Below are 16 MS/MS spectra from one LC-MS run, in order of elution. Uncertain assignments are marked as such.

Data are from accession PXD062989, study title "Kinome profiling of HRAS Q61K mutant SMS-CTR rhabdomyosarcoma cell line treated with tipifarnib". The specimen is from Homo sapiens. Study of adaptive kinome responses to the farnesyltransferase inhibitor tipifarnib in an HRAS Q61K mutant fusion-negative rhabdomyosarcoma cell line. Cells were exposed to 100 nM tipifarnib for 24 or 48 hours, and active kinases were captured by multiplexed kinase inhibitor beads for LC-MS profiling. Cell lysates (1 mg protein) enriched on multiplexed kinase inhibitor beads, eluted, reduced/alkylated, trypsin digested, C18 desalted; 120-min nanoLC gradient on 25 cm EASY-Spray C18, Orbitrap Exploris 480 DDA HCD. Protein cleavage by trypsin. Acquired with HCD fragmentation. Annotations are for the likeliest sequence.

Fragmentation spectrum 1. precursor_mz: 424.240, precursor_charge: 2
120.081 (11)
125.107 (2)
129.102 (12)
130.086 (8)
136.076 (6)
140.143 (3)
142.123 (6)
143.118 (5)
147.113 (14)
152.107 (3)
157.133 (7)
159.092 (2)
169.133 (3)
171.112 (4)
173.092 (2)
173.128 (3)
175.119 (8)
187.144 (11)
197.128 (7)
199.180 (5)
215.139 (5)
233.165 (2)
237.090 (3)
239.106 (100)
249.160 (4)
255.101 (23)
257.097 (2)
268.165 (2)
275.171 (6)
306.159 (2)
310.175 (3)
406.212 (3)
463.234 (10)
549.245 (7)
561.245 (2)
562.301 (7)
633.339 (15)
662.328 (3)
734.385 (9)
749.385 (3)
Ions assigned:
147.113 → y1
275.171 → y3
406.212 → y4
463.234 → y5
562.301 → y6
633.339 → y7
734.385 → y8
215.139 → b2
129.102 → y1-H2O
130.086 → y1-NH3
197.128 → b2-H2O
268.165 → b3-H2O
187.144 → a2
Top hit: LTAVGMGAK, almost certain, 99%
Modifications: none | Formula: C36H66N10O11S | Share of listed intensity explained: 33% | Protein's organism: Homo sapiens | Measured neutral mass: 846.465 Da

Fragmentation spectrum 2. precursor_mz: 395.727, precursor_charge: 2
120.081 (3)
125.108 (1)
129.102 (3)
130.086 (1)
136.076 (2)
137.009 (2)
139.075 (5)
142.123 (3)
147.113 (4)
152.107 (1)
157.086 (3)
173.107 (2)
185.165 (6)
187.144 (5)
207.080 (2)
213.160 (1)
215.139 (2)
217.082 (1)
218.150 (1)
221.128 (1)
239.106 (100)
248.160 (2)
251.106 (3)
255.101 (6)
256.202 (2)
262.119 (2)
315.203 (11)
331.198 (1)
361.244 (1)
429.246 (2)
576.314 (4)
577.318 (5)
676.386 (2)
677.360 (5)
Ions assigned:
147.113 → y1
218.150 → y2
315.203 → y3
429.246 → y4
576.314 → y5
677.360 → y6
215.139 → b2
129.102 → y1-H2O
130.086 → y1-NH3
187.144 → a2
120.081 → Imm-F
Top hit: LTFNPAK, almost certain, 99%
Modifications: none | Formula: C37H59N9O10 | Share of listed intensity explained: 21% | Protein's organism: Homo sapiens | Measured neutral mass: 789.439 Da

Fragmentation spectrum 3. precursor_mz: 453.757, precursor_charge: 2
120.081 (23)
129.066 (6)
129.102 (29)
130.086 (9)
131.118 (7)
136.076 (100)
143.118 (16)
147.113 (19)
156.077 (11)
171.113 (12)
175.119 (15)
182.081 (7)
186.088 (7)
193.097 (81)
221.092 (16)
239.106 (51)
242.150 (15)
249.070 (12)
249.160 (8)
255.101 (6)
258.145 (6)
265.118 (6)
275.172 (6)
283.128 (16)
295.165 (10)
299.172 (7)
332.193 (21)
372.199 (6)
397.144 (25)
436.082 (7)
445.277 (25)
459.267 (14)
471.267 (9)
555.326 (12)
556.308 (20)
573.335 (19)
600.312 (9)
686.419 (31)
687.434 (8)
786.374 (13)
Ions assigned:
147.113 → y1
275.172 → y2
332.193 → y3
445.277 → y4
573.335 → y5
686.419 → y6
221.092 → b2
129.102 → y1-H2O
130.086 → y1-NH3
258.145 → y2-NH3
556.308 → y5-NH3
193.097 → a2
143.118 → internal LG-CO
171.113 → internal LG
186.088 → internal GQ
242.150 → internal IQ
299.172 → internal QLG
136.076 → Imm-Y
Top hit: GYIQLGQK, almost certain, 99%
Modifications: none | Formula: C41H67N11O12 | Share of listed intensity explained: 61% | Protein's organism: Homo sapiens | Measured neutral mass: 905.499 Da

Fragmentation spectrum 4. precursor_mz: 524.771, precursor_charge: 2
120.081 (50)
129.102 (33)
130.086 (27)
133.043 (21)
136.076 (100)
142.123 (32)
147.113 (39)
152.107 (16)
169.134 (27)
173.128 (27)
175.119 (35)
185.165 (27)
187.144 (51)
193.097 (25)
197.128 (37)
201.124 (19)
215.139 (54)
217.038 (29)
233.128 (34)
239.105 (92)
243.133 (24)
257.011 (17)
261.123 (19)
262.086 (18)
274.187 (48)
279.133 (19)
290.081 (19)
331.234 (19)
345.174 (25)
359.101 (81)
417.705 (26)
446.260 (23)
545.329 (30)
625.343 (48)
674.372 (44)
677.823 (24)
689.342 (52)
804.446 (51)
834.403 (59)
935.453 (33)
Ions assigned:
147.113 → y1
331.234 → y3
446.260 → y4
545.329 → y5
674.372 → y6
834.403 → y7
417.705 → y7++
935.453 → y8
215.139 → b2
129.102 → y1-H2O
130.086 → y1-NH3
197.128 → b2-H2O
187.144 → a2
133.043 → Imm-C(cam)
Top hit: LTC[Carbamidomethyl]EVDALK, almost certain, 99%
Modifications: carbamidomethylation on C3 | Formula: C44H77N11O16S | Share of listed intensity explained: 34% | Protein's organism: Homo sapiens | Measured neutral mass: 1047.527 Da

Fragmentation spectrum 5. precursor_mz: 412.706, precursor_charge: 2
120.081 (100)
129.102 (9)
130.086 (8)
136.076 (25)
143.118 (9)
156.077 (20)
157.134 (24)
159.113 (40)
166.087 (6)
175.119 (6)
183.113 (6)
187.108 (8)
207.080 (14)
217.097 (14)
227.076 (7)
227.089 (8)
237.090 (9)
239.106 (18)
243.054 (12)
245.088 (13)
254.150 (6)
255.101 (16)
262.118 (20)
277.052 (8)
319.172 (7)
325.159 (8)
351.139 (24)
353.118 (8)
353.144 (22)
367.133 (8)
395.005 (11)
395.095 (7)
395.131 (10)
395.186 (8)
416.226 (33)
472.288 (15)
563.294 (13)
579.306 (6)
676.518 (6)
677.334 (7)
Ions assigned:
175.119 → y1
319.172 → y3
416.226 → y4
563.294 → y5
677.334 → y6
262.118 → b2
120.081 → Imm-F
Top hit: FNFPSGR, almost certain, 98%
Modifications: none | Formula: C38H53N11O10 | Share of listed intensity explained: 31% | Protein's organism: Homo sapiens | Measured neutral mass: 823.397 Da

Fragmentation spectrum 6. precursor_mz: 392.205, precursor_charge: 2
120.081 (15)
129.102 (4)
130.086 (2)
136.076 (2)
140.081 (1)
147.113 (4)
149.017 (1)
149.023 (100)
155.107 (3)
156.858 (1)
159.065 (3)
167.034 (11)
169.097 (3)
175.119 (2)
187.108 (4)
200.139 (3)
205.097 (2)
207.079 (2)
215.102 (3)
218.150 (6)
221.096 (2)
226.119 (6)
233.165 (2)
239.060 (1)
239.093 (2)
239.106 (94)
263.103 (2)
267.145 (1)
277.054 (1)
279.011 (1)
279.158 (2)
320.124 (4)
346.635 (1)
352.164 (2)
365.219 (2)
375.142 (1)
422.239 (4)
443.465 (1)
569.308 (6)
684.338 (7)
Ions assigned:
147.113 → y1
218.150 → y2
365.219 → y3
422.239 → y4
569.308 → y5
684.338 → y6
215.102 → b2
129.102 → y1-H2O
130.086 → y1-NH3
200.139 → y2-H2O
187.108 → a2
120.081 → Imm-F
Top hit: VDFGFAK, highly likely, 95%
Modifications: none | Formula: C38H54N8O10 | Share of listed intensity explained: 19% | Measured neutral mass: 782.395 Da

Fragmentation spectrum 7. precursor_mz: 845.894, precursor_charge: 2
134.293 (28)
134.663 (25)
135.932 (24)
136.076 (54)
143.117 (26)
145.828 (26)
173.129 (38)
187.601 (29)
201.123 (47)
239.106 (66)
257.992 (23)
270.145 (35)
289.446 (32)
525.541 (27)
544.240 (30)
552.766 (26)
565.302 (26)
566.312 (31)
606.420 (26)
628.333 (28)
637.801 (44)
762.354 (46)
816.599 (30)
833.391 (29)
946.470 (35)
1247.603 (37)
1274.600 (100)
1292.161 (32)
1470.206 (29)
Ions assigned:
762.354 → y6
833.391 → y7
946.470 → y8
1274.600 → y11
637.801 → y11++
201.123 → b2
270.145 → b3-H2O
173.129 → a2
Top hit: LSSEPAC[Carbamidomethyl]LAEIEEDK, highly likely, 90%
Modifications: carbamidomethylation on C7 | Formula: C70H115N17O29S | Share of listed intensity explained: 36% | Protein's organism: Homo sapiens | Measured neutral mass: 1689.773 Da

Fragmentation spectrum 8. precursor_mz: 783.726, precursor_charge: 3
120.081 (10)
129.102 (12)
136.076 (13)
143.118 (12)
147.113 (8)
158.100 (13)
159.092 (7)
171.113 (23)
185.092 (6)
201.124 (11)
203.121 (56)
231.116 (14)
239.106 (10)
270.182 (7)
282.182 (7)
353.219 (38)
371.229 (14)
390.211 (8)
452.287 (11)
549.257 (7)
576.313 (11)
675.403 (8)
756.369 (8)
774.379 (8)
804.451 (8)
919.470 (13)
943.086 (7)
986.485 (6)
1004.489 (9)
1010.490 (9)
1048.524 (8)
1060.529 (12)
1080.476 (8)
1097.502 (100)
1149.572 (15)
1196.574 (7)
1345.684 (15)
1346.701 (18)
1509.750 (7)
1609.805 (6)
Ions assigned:
147.113 → y1
675.403 → y6
804.451 → y7
919.470 → y8
1048.524 → y9
1149.572 → y10
1345.684 → y12
1609.805 → y14
231.116 → b2
1004.489 → b9
129.102 → y1-H2O
986.485 → b9-H2O
203.121 → a2
136.076 → Imm-Y
Top hit: MVTGTIHTYPVTEDESLQSLK, highly likely, 90%
Modifications: none | Formula: C102H165N25O36S | Share of listed intensity explained: 34% | Protein's organism: Homo sapiens | Measured neutral mass: 2348.156 Da

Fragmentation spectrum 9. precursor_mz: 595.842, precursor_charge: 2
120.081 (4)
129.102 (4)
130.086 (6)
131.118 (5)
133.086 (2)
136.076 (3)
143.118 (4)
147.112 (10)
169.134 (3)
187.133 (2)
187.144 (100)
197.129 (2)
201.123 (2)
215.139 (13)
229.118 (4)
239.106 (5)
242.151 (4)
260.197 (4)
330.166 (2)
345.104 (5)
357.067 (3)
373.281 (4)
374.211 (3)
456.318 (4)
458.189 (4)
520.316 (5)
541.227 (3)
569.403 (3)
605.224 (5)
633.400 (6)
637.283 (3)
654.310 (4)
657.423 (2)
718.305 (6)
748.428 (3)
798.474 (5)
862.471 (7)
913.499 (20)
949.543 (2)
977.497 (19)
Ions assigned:
147.112 → y1
260.197 → y2
373.281 → y3
657.423 → y6
949.543 → y8
242.151 → b2
129.102 → y1-H2O
130.086 → y1-NH3
136.076 → Imm-Y
Top hit: LQEYVANLLK, more likely than not, 80% or something else, less likely, 20%
Measured neutral mass: 1189.669 Da

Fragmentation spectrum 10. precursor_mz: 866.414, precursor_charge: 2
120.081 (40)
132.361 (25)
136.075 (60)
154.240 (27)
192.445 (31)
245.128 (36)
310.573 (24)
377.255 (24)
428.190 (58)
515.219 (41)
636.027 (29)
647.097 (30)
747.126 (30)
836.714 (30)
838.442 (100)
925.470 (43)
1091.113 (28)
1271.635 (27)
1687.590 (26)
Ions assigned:
428.190 → y4
515.219 → y5
838.442 → y8
925.470 → y9
1271.635 → y13
245.128 → internal PF
120.081 → Imm-F
Top hit: ESPFSTSASPLLSGSQH, highly likely, 90%
Modifications: none | Formula: C74H114N20O28 | Share of listed intensity explained: 49% | Protein's organism: Homo sapiens | Measured neutral mass: 1730.813 Da

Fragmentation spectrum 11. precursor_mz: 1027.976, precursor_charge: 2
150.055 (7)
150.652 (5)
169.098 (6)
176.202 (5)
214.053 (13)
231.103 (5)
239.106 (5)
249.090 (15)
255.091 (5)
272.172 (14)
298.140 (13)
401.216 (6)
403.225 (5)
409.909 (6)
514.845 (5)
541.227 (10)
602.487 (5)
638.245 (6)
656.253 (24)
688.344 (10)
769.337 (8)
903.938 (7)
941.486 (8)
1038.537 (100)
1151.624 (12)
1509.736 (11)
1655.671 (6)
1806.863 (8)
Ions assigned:
272.172 → y2
401.216 → y3
688.344 → y5
941.486 → y8
1038.537 → y9
1151.624 → y10
1509.736 → y14
1806.863 → y17
903.938 → y17++
249.090 → b2
169.098 → internal PA
298.140 → internal PAE
541.227 → internal PAEGAD
Top hit: TM[Oxidation]PAEGADDIPGPVTWEPR, highly likely, 90%
Modifications: oxidation on M2 | Formula: C89H135N23O31S | Share of listed intensity explained: 67% | Protein's organism: Homo sapiens | Measured neutral mass: 2053.937 Da

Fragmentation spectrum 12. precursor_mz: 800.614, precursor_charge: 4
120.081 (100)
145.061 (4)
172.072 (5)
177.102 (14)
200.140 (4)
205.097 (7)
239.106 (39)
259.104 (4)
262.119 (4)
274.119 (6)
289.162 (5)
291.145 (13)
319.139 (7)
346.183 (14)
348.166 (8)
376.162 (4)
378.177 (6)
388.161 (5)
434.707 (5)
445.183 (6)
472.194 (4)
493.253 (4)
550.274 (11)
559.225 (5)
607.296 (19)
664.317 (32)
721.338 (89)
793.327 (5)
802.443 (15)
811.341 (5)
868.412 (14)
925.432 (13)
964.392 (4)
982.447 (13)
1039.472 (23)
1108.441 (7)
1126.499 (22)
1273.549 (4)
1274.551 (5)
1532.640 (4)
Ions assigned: none
Top hit: not identified
Measured neutral mass: 3198.427 Da

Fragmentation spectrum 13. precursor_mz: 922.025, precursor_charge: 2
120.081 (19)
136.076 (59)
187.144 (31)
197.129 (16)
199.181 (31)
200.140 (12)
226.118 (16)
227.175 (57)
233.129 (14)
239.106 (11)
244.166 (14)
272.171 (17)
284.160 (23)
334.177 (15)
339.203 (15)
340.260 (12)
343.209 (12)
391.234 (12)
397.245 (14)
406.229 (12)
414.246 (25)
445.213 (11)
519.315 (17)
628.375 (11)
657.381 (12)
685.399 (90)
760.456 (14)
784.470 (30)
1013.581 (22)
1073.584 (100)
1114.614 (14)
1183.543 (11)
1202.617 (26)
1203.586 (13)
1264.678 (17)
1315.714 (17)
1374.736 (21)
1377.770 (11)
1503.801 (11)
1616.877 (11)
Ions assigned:
406.229 → y4
519.315 → y5
760.456 → y8
1073.584 → y11
1202.617 → y12
1315.714 → y13
1503.801 → y15
1616.877 → y16
227.175 → b2
340.260 → b3
199.181 → a2
Top hit: ILLSTLEPTDAGILGTTK, highly likely, 90%
Modifications: none | Formula: C82H143N19O28 | Share of listed intensity explained: 34% | Protein's organism: Homo sapiens | Measured neutral mass: 1842.035 Da

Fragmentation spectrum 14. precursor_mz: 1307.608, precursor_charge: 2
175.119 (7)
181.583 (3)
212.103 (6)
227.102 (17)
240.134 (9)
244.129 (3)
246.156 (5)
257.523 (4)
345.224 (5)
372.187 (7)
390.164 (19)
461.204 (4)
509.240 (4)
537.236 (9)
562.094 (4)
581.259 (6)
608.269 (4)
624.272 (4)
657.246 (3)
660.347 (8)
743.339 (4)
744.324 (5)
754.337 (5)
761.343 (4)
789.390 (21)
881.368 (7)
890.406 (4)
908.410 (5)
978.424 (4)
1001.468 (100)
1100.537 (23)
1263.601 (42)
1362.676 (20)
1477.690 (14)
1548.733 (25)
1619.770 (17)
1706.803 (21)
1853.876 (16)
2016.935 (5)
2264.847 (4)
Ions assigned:
175.119 → y1
246.156 → y2
345.224 → y3
660.347 → y5
789.390 → y6
1001.468 → y8
1100.537 → y9
1263.601 → y10
1362.676 → y11
1477.690 → y12
1548.733 → y13
1619.770 → y14
1706.803 → y15
1853.876 → y16
2016.935 → y17
372.187 → b4
761.343 → b7
908.410 → b8
240.134 → b3-H2O
581.259 → b6-NH3
743.339 → b7-H2O
744.324 → b7-NH3
890.406 → b8-H2O
978.424 → b9-NH3
212.103 → internal NP
227.102 → internal PE
390.164 → internal PEY
537.236 → internal PEYF
Top hit: ASVNPEYFSAADVYVPDEWEVAR, almost certain, 99%
Modifications: none | Formula: C119H168N28O39 | Share of listed intensity explained: 90% | Protein's organism: Homo sapiens | Measured neutral mass: 2613.201 Da

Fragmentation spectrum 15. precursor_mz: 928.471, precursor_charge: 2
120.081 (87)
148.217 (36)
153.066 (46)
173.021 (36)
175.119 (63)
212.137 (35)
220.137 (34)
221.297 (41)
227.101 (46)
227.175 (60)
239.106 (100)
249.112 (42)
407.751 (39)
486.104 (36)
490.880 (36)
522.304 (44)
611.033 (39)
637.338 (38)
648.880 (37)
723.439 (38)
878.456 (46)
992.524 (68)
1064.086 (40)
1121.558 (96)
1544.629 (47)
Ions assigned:
175.119 → y1
522.304 → y4
637.338 → y5
992.524 → y9
1121.558 → y10
227.175 → b2
120.081 → Imm-F
Top hit: ILTEFMENGALDSFLR, more likely than not, 75% or IITEFMENGALDSFLR, less likely, 10%
Measured neutral mass: 1854.927 Da

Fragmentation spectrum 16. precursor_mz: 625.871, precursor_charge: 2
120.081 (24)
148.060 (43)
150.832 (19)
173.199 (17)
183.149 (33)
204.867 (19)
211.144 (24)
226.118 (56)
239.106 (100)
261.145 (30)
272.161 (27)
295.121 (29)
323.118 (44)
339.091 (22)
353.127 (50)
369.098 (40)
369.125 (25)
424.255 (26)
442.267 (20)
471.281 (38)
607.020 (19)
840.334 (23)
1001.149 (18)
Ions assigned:
148.060 → y1
261.145 → y2
471.281 → y4
272.161 → b3
442.267 → b5
424.255 → b5-H2O
Top hit: SAILGLPQPLLE, highly likely, 90%
Modifications: none | Formula: C58H99N13O17 | Share of listed intensity explained: 25% | Protein's organism: Homo sapiens | Measured neutral mass: 1249.727 Da